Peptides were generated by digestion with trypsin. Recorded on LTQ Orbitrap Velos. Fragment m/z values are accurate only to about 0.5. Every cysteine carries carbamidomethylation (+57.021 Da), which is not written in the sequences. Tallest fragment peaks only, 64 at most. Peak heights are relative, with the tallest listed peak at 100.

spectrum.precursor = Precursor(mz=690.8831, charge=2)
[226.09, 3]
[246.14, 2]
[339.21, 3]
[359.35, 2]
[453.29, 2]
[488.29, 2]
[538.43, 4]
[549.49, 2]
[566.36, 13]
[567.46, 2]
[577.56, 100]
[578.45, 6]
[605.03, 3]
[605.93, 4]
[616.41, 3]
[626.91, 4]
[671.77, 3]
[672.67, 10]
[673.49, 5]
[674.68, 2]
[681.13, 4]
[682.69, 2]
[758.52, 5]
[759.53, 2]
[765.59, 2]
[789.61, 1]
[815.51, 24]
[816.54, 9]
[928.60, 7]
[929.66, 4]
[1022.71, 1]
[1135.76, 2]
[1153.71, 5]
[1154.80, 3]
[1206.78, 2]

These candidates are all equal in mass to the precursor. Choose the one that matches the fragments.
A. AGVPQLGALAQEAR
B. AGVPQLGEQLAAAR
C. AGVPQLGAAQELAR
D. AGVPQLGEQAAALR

C (AGVPQLGAAQELAR). Looking at matched b and y ions, we get 11 for A, 11 for B, 16 for C and 11 for D.

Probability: 0.99
Ions assigned: [(246.14, "y2"), (359.35, "y3"), (453.29, "b5"), (488.29, "y4"), (538.43, "a6"), (566.36, "b6"), (567.46, "b6+i"), (577.56, "y11^2"), (616.41, "y5"), (626.91, "y12^2"), (758.52, "y7"), (759.53, "y7+i"), (765.59, "b9"), (815.51, "y8"), (816.54, "y8+i"), (928.60, "y9"), (929.66, "y9+i"), (1153.71, "y11"), (1154.80, "y11+i"), (1206.78, "b13")]